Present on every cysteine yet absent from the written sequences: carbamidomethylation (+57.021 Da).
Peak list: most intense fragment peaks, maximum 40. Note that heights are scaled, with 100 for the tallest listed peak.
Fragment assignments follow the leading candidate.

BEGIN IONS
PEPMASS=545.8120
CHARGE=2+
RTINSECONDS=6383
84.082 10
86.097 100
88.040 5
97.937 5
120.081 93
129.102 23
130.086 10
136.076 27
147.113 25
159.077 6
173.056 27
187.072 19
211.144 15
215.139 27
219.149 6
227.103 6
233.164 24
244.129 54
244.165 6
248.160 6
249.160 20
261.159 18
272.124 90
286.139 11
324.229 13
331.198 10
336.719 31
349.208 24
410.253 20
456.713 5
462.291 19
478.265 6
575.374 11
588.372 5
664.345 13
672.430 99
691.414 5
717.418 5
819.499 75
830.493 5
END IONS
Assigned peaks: 86.097 (Imm-L/I) | 672.430 (y6) | 120.081 (Imm-F) | 272.124 (b3) | 819.499 (y7) | 244.129 (a3) | 336.719 (y6²⁺) | 215.139 (LT internal) | 173.056 (b2) | 147.113 (y1) | 349.208 (y3) | 129.102 (y1-H2O) | 410.253 (y7²⁺) | 462.291 (y4) | 211.144 (PL internal) | 324.229 (PLL internal) | 575.374 (y5) | 130.086 (y1-NH3) | 84.082 (Imm-K-NH3) | 331.198 (y3-H2O) | 248.160 (y2) | 88.040 (a1)
Peptide candidates: {"DGVFPLLTTK": "secure, 99%"}
Monoisotopic mass: 1089.6070 Da
Error: +2.2 ppm
Explained intensity: 80%
Bond coverage: 8 of 9
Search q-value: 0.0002
Source protein: Thymidylate synthase (NEMVEDRAFT_v1g227987, A7RH38)
Observed mass: 1089.609 Da
Order not shown by the fragments: D1-G2

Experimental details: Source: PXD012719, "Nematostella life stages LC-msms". The biological material was derived from Nematostella vectensis. Protease: trypsin. The spectra come from Q Exactive, and fragmentation was by HCD.